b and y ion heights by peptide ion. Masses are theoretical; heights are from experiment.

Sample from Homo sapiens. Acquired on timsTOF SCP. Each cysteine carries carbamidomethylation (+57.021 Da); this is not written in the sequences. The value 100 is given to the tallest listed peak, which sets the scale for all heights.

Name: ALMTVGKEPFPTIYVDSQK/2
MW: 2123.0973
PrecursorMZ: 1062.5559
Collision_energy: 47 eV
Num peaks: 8
316.169 7 b3
362.203 33 y3
417.217 53 b4
477.230 100 y4
516.285 61 b5
701.401 30 b7
739.362 74 y6
830.444 59 b8

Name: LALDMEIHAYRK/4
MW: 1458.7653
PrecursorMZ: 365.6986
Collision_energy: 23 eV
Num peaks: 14
303.214 40 y2
337.690 64 y5^2
394.232 87 y6^2
413.239 42 b4
458.754 100 y7^2
462.236 32 b8^2
466.277 45 y3
524.274 66 y8^2
537.314 65 y4
579.287 5 b10^2
581.787 53 y9^2
657.337 37 b11^2
674.373 43 y5
787.457 30 y6

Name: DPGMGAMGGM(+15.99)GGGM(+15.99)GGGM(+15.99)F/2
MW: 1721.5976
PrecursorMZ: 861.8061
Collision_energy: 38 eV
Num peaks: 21
270.108 44 b3
313.122 100 y2
370.143 53 y3
401.149 45 b4
427.165 41 y4
484.186 38 y5
529.208 67 b6
631.221 35 y6
660.248 48 b7
688.243 22 y7
717.269 48 b8
745.264 20 y8
774.291 29 b9
802.286 40 y9
921.326 52 b10
949.321 24 y10
1035.369 26 b12
1063.364 38 y12
1239.426 23 b14
1296.448 5 b15
1410.490 27 b17

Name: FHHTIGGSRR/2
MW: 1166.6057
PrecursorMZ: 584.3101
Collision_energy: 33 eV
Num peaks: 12
285.135 100 b2
331.220 47 y2
422.194 59 b3
475.274 51 y4
523.241 53 b4
532.295 72 y5
636.325 41 b5
645.379 48 y6
693.347 24 b6
746.427 64 y7
883.486 67 y8
993.501 39 b9